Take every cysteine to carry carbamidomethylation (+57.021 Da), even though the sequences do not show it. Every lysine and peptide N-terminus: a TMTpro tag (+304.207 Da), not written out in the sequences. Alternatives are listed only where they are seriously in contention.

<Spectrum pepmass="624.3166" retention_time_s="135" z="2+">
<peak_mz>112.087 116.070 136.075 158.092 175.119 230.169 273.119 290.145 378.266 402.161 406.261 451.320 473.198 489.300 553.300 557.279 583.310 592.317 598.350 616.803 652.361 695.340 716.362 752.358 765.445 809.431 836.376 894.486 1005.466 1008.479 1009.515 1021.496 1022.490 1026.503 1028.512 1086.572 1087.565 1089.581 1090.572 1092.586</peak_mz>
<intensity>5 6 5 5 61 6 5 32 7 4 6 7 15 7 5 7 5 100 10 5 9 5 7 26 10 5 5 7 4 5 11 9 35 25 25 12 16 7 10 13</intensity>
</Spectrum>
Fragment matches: 175.119 = y1 +R; 290.145 = y2 +D; 695.340 = y5 +YLE; 406.261 = b1 +T; 553.300 = b2 +M(+15.99); 716.362 = b3 +Y; 158.092 = y1-NH3; 273.119 = y2-NH3; 402.161 = y3-NH3; 489.300 = b2-CH4SO; 652.361 = b3-CH4SO; 765.445 = b4-CH4SO; 894.486 = b5-CH4SO; 1009.515 = b6-CH4SO; 378.266 = a1; 592.317 = p-CH4SO^2; 112.087 = imm(R-NH3); 136.075 = imm(Y)
Proposed sequence: TM(+15.99)YLEDR [near certain, 99%]
Modifications: oxidation on M2; Formula: C47[13C]7H87N11[15N]2O18S; Mass error: -0.1 ppm; Bonds covered: 5 of 6; Order not fixed by the main ion series: L4-E5

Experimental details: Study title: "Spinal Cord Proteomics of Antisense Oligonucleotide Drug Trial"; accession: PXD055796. The biological material was derived from Homo sapiens. Proteins were digested with trypsin. Which instrument and fragmentation? Orbitrap Astral and HCD.